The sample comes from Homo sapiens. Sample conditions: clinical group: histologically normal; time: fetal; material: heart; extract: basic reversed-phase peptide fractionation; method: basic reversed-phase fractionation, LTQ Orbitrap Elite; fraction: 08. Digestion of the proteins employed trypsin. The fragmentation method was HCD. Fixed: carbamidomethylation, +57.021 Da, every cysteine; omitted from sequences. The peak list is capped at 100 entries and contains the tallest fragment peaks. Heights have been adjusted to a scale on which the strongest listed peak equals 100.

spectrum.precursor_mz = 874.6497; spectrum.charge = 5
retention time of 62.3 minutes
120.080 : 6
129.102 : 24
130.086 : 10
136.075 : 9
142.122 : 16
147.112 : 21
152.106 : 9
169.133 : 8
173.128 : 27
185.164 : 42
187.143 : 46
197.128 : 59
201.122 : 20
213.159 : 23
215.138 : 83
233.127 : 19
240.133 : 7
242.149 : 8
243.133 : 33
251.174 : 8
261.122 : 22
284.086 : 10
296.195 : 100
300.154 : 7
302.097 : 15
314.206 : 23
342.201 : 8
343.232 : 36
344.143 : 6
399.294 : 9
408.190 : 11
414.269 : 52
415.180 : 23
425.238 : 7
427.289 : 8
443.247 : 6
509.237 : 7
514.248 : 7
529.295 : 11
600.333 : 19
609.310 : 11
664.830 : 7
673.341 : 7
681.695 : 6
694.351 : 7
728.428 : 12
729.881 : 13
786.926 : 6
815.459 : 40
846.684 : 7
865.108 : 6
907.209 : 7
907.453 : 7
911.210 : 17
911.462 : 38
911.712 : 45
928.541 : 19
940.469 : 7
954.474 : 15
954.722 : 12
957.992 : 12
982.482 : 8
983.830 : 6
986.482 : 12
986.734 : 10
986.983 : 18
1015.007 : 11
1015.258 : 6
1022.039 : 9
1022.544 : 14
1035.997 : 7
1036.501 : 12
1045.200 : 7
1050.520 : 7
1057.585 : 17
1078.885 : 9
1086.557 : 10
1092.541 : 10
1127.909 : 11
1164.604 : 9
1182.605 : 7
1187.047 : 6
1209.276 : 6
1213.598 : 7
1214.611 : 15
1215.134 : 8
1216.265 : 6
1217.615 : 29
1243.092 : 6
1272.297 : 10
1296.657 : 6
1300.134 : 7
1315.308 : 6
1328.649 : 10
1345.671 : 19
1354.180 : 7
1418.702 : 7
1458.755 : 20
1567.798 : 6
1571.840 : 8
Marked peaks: 147.112 [y1 +K] | 343.232 [y3 +PV] | 414.269 [y4 +A] | 529.295 [y5 +D] | 600.333 [y6 +A] | 728.428 [y7 +K] | 815.459 [y8 +S] | 928.541 [y9 +I] | 1057.585 [y10 +E] | 1217.615 [y11 +C] | 609.310 [y11++] | 1345.671 [y12 +Q] | 673.341 [y12++] | 1458.755 [y13 +L] | 729.881 [y13++] | 1571.840 [y14 +I] | 957.992 [y17++ +DEV] | 1022.039 [y18++ +K] | 681.695 [y18+++] | 1086.557 [y19++ +E] | 1164.604 [y21++ +GV] | 1215.134 [y22++ +T] | 1296.657 [y23++ +Y] | 1354.180 [y24++ +D] | 1045.200 [y28+++] | 1078.885 [y29+++ +T] | 1127.909 [y30+++ +F] | 215.138 [b2 +LT] | 314.206 [b3 +V] | 427.289 [b4 +L] | 129.102 [y1-H2O] | 130.086 [y1-NH3] | 1328.649 [y12-NH3] | 664.830 [y12-NH3++] | 197.128 [b2-H2O] | 296.195 [b3-H2O] | 1567.798 [b28-H2O++] | 187.143 [a2] | 399.294 [a4] | 173.128 [int(TV-CO)] | 185.164 [int(VL-CO)] | 201.122 [int(TV)] | 213.159 [int(VL)] | 233.127 [int(PY-CO)] | 242.149 [int(LQ)] | 243.133 [int(LE)] | 261.122 [int(PY)] | 284.086 [int(EGD-H2O)] | 300.154 [int(LEG)] | 302.097 [int(EGD)] | 342.201 [int(VLE)] | 344.143 [int(DEV)] | 408.190 [int(PYF)] | 415.180 [int(LEGD)] | 443.247 [int(TVLE)] | 509.237 [int(PYFT)] | 694.351 [int(PYFTGK)] | 120.080 [imm(F)] | 136.075 [imm(Y)] | 1022.544 [y18++ isotope]
Proposed sequence: LTVLEGDPYFTGKLQDYTGVEKDEVILQCEISKADAPVK
Probability: 99%
PTMs: only the fixed ones | Calculated monoisotopic mass: 4368.2087 Da | Precursor error: +0.8 ppm | Matched intensity: 73% | Bond coverage: 26 of 38 | Protein match: Titin (TTN, Q8WZ42) | Location: 12938-12976 | Measured neutral mass: 4368.212 Da | Order not fixed by the main ion series: L1-T2, E5-Y9, G12-Q15, G19-V20, D23-V25, P37-V38